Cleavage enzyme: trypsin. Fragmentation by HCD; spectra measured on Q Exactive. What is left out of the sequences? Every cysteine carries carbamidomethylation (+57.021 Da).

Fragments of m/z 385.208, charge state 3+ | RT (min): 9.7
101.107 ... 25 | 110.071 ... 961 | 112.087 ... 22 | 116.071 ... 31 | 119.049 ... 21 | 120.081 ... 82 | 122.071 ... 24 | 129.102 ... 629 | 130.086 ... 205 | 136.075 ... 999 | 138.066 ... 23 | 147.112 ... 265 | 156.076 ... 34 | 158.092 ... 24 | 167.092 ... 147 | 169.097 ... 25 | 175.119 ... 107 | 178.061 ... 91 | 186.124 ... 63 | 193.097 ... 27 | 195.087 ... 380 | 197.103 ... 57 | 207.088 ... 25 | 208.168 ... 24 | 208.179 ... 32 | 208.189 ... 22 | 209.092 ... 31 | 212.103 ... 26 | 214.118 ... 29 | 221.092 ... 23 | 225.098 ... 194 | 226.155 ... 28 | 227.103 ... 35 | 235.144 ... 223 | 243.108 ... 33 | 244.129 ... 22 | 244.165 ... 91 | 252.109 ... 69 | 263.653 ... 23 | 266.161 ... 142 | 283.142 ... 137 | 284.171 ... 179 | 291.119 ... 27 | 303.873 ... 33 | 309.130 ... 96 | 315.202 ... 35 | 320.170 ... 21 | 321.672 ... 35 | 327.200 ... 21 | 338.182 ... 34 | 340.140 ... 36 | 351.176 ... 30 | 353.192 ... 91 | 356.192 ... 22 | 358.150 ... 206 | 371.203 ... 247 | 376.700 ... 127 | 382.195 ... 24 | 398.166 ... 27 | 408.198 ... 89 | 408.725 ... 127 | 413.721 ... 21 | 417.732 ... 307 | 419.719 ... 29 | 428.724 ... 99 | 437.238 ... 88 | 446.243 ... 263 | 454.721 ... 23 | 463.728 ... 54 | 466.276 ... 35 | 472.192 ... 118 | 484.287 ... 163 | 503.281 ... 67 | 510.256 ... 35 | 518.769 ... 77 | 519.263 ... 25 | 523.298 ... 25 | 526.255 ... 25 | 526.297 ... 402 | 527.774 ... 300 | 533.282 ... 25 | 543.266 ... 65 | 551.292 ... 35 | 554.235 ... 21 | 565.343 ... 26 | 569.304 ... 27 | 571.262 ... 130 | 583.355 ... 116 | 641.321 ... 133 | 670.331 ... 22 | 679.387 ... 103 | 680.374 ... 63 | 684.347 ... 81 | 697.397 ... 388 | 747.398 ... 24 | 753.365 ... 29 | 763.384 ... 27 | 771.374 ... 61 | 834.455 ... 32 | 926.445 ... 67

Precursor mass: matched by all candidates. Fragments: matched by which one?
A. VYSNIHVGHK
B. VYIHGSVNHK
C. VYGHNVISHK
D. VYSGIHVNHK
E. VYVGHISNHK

Result: C, VYGHNVISHK.

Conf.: confident, 99%
Matched peaks: [(147.112, "y1"), (284.171, "y2"), (371.203, "y3"), (484.287, "y4"), (583.355, "y5"), (697.397, "y6"), (834.455, "y7"), (417.732, "y7²⁺"), (446.243, "y8²⁺"), (527.774, "y9²⁺"), (571.262, "b5"), (670.331, "b6"), (129.102, "y1-H2O"), (130.086, "y1-NH3"), (266.161, "y2-H2O"), (353.192, "y3-H2O"), (466.276, "y4-H2O"), (565.343, "y5-H2O"), (679.387, "y6-H2O"), (680.374, "y6-NH3"), (408.725, "y7-H2O²⁺"), (437.238, "y8-H2O²⁺"), (518.769, "y9-H2O²⁺"), (519.263, "y9-NH3²⁺"), (554.235, "b5-NH3"), (235.144, "a2"), (543.266, "a5"), (167.092, "int(GH-CO)"), (186.124, "int(NV-CO)"), (193.097, "int(YG-CO)"), (195.087, "int(GH)"), (197.103, "int(SH-CO)"), (207.088, "int(SH-H2O)"), (214.118, "int(NV)"), (221.092, "int(YG)"), (225.098, "int(SH)"), (252.109, "int(HN)"), (309.130, "int(GHN)"), (320.170, "int(ISH-H2O)"), (327.200, "int(NVI)"), (338.182, "int(ISH)"), (351.176, "int(HNV)"), (358.150, "int(YGH)"), (408.198, "int(GHNV)"), (472.192, "int(YGHN)"), (101.107, "immonium K"), (110.071, "immonium H"), (136.075, "immonium Y")]